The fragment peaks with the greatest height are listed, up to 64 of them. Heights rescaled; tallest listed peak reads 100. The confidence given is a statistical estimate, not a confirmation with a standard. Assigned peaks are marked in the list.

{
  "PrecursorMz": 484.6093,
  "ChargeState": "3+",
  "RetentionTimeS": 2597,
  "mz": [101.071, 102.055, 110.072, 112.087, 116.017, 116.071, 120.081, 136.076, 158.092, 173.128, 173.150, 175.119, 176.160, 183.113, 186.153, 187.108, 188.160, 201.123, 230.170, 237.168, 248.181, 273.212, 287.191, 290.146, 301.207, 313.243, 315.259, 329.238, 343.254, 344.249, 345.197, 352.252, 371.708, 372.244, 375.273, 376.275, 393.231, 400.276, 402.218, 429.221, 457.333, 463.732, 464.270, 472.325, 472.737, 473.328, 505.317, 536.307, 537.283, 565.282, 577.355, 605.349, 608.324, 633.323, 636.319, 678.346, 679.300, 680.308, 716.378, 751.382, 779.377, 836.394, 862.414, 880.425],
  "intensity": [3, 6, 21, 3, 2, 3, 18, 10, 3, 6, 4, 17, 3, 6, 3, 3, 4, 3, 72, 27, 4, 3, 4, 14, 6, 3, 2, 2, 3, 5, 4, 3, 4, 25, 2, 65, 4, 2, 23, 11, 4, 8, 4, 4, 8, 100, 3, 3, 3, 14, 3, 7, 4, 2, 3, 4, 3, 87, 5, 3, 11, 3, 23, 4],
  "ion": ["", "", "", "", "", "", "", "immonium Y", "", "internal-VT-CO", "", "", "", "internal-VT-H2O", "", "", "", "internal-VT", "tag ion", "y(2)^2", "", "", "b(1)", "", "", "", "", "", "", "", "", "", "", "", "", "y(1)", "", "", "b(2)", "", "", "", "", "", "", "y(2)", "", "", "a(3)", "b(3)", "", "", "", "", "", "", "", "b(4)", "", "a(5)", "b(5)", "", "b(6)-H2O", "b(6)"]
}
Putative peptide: (tmt)-GDYDVTVPK(tmt) - confident
Mods: a TMT 6/10/11-plex tag on the N-terminus and a TMT 6/10/11-plex tag on K9
Chemical formula: C60[13C]8H108N12[15N]2O20
Error: -0.9 ppm
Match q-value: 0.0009
Species: Homo sapiens
Residues whose order the peaks leave open: none

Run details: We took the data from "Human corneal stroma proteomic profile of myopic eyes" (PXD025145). Biological source: Homo sapiens. Conditions of this sample: run type: fraction series; material: corneal stroma tissue (surgical lenticule); clinical group: myopia; tmt channels: low myopia (3 pools) and high myopia (3 pools); fraction: fraction 5. Digested with trypsin. Spectra were acquired by HCD fragmentation; the instrument was Q Exactive.